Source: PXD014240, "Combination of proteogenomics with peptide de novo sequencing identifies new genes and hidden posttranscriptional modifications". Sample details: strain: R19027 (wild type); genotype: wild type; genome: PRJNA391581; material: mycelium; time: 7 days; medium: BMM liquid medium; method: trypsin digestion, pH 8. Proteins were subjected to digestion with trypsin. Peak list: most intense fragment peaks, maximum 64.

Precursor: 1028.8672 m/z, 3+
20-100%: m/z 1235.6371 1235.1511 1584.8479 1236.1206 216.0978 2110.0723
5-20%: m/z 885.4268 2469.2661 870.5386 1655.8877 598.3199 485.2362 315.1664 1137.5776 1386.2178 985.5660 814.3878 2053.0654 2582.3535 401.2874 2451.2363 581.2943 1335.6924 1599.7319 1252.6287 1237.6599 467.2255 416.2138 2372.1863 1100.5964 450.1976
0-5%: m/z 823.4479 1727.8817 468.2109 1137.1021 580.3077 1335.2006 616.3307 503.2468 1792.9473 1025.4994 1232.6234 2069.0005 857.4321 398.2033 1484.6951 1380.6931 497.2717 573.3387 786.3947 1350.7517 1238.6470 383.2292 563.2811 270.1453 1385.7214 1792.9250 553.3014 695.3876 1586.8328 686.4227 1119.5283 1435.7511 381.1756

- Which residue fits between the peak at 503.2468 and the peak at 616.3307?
  Gap: 113.0839 | Match: leucine or isoleucine (L/I) | Residue mass: 113.0841

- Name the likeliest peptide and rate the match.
  1. TNVTSIPVYGPYHAPHLHDDALIGDILR | confident

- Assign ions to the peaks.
  216.0978 -> b_2, 315.1664 -> b_3, 398.2033 -> b_4-18, 401.2874 -> y_3, 416.2138 -> b_4, 485.2362 -> b_5-18, 503.2468 -> b_5, 573.3387 -> y_5, 598.3199 -> b_6-18, 616.3307 -> b_6, 686.4227 -> y_6, 870.5386 -> y_8, 985.5660 -> y_9, 1100.5964 -> y_10, 1237.6599 -> y_11, 1335.2006 -> y_24^2, 1335.6924 -> y_24^2 13C, 1350.7517 -> y_12, 1385.7214 -> y_25^2, 1584.8479 -> y_14, 1655.8877 -> y_15, 1792.9473 -> y_16, 2053.0654 -> y_18, 2110.0723 -> y_19, 2469.2661 -> y_22, 2582.3535 -> y_23

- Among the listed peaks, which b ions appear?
  b2, b3, b4, b5 and b6.

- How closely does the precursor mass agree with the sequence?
  We calculate m/z 1028.8682, so the error is -1.0 ppm.

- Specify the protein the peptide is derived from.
  Polyketide synthase (SMACR_03130, A0A8S9A1B2), residues 239 to 266; it is shared, with other genes numbering 1.

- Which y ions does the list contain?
  y3, y5, y6, y8, y9, y10, y11, y12, y14, y15, y16, y18, y19, y22, y23, y24 and y25.